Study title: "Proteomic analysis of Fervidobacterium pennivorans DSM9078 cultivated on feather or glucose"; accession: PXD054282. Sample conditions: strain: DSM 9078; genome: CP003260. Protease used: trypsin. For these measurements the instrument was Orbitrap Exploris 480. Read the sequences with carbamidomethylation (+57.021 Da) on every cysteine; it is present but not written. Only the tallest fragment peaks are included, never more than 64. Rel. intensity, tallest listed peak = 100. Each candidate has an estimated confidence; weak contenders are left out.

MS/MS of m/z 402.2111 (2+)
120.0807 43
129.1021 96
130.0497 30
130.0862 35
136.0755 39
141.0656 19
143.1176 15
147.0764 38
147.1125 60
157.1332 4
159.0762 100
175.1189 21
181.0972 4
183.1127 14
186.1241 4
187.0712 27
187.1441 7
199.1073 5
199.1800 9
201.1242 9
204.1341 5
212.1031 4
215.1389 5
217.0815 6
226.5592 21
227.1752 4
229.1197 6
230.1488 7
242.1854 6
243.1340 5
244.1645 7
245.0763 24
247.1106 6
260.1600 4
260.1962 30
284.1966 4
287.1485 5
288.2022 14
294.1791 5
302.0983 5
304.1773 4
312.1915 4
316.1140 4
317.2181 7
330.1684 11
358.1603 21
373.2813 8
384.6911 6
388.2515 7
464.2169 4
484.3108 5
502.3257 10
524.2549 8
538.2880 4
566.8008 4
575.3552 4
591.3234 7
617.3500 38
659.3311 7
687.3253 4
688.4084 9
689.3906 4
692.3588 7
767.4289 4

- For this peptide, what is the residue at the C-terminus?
  K, lysine.

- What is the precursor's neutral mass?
  With 1.00728 as the proton mass, (m/z − 1.00728) × 2 = 802.408 Da.

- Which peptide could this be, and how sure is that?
  DADEILK (very high, 99%)

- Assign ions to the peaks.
  a2 at 159.0762, y1-H2O at 129.1021, y1 at 147.1125, y5 at 617.3500, y1-NH3 at 130.0862, y2 at 260.1962, b2 at 187.0712, internal-DEI at 358.1603, y4 at 502.3257, y3 at 373.2813, y2-H2O at 242.1854, b3 at 302.0983, y4-H2O at 484.3108, internal-ADE at 316.1140

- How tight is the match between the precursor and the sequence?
  Error in ppm: +0.5 (calculated m/z 402.2109).

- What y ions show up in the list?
  y1, y2, y3, y4 and y5.

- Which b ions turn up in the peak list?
  b2 and b3.

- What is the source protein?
  Amino acid/amide ABC transporter ATP-binding protein 1, HAAT family (Ferpe_1494, H9UDH0), residues 126 to 132.